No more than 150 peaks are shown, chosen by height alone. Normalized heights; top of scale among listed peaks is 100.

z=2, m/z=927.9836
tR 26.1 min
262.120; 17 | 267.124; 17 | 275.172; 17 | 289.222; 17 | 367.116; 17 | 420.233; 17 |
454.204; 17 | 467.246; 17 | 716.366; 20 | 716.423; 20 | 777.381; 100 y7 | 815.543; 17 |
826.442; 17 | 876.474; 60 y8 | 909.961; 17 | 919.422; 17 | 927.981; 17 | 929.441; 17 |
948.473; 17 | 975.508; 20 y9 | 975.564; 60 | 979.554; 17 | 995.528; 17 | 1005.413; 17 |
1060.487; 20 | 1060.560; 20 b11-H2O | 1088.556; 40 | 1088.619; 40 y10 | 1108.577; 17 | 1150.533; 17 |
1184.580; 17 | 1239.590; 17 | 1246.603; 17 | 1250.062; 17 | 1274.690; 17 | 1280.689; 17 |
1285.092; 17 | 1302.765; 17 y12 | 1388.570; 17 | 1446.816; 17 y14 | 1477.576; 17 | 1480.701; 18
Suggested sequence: YGSTGSTLIVVPFNQGSK - 90%
Modified residues: none
Theoretical neutral mass: 1853.9523 Da
Bond coverage: 6 of 17
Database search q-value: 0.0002
Residues whose order the peaks leave open: Y1-T4, G5-S6, T7-L8, P12-K18

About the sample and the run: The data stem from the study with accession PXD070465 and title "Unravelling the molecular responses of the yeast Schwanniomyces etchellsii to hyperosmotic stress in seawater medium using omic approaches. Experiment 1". Cleaved with trypsin. Acquired on TripleTOF 6600+.